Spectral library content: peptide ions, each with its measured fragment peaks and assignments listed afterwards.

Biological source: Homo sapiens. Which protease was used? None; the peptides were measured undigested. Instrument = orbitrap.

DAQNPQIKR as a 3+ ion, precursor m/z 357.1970
84.0454/10 <imm. Q-NH3>
84.0815/1 <imm. K-NH3>
86.0970/4 <imm. L/I>
87.0561/2 <imm. N>
88.0401/16 <a_1>
89.0714/1
96.0451/1
99.0559/5
101.0717/12 <imm. Q>
110.0717/1
113.0714/2
114.0556/1
115.0876/3
124.0395/2
129.1030/3
141.0661/10
142.0506/1
159.0768/47 <a_2>
169.0613/2 <b_2-H2O>
175.1195/12 <y_1>
181.0614/4
183.0766/2
186.0879/2
187.0719/10 <b_2>
197.1040/3
198.0880/5
200.1037/3 <int. AQ>
204.0977/2
209.0555/1
217.7127/2
225.0990/5
226.0829/6
226.1193/6 <int. PQ>
243.1095/4 <int. QN>
280.0927/2
303.2137/7 <y_2>
303.6899/4
307.5040/2
312.6960/1 <y_5-NH3++>
323.1354/2
339.2039/1 <int. PQI>
340.1612/2 <int. QNP>
347.2063/2
360.7133/2
361.2024/2
369.2258/2
369.7189/3 <y_6-NH3++>
416.2989/11 <y_3>
424.7410/3
425.2332/4
433.2554/9
442.2577/1 <y_7++>
460.2566/2
527.3297/2 <y_4-NH3>
544.3566/10 <y_4>
624.3743/3
641.4108/100 <y_5>
755.4492/16 <y_6>
765.4359/2
766.4265/2
865.4862/2
866.4865/40 <y_7-NH3>
964.5337/5
Confidence in the match: confident, 99%

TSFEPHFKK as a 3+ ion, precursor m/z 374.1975
84.0445/36 <imm. E-H2O>
84.0817/37 <imm. K-NH3>
86.0613/5
86.0972/93
88.0400/4
89.0606/5
98.0608/11
102.0558/20 <imm. E>
104.0716/14
110.0720/7 <imm. H>
116.0712/19
120.0812/58 <imm. F>
122.0817/11
128.0714/5
129.1024/57 <y_1-H2O>
130.0506/5
130.0864/19 <y_1-NH3>
132.1025/7
133.0863/11
136.0761/12
143.0821/15
147.1133/12 <y_1>
161.0921/34 <a_2>
166.0863/16
173.1292/19
175.1197/16
183.1133/5
187.1443/5
188.1285/9
189.0877/16 <b_2>
202.1441/24
207.1125/56
233.1312/5
235.1155/30
249.1229/29
269.1359/4
275.1492/8
276.1708/6
277.1183/10
280.1704/7 <y_4++>
288.0064/6
303.1761/7
313.1751/14
313.2118/7
328.0706/7
356.0709/15
356.1675/9
356.2198/26
358.0708/19
363.7357/6
382.1856/4 <int. PHF>
384.2131/13 <y_6-H2O++>
413.2288/5 <int. HFK>
422.2749/14 <y_3>
506.2834/19
528.2938/5
559.3341/12 <y_4>
638.3779/7
656.3915/100 <y_5>
785.4296/6 <y_6>
905.4678/7
920.4927/41
994.4061/22
1019.5510/55 <y_8>
Confidence in the match: confident, 99%